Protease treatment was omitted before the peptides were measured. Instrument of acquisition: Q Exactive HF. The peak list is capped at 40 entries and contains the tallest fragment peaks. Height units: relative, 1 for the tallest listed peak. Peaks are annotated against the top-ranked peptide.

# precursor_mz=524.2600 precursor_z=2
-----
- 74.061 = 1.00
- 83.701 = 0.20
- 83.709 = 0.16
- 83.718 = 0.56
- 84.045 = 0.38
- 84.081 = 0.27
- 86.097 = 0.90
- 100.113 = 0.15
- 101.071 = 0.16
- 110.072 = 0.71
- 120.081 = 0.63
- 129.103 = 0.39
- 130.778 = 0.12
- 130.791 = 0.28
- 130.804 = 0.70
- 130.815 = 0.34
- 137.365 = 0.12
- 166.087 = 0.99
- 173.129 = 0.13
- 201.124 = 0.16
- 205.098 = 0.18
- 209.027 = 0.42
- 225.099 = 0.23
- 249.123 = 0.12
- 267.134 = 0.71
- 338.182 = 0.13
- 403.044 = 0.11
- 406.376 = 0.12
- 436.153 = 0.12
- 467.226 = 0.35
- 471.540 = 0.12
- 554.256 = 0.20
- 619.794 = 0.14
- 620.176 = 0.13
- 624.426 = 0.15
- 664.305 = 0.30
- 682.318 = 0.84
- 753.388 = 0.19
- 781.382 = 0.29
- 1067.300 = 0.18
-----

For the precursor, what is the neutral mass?
1046.505 Da, which is the difference m/z − 1.00728 multiplied by 2.

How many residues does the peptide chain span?
Length: 9 residues.

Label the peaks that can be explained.
y1 166.09 | y2 267.13 | b2 225.10 | b3 338.18 | b4 467.23 | b5 554.26 | b6 682.32 | b7 781.38 | y2-H2O 249.12 | b6-H2O 664.31 | a7 753.39 | int. SL-CO 173.13 | int. SL 201.12 | Imm-T 74.06 | Imm-E-H2O 84.05 | Imm-L/I 86.10 | Imm-Q 101.07 | Imm-H 110.07 | Imm-F 120.08

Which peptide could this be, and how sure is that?
HSLESQVTF
ID confidence: 99%

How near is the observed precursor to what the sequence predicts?
The calculated value is m/z 524.2589, and the resulting error is +2.1 ppm.

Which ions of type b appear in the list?
b2, b3, b4, b5, b6 and b7.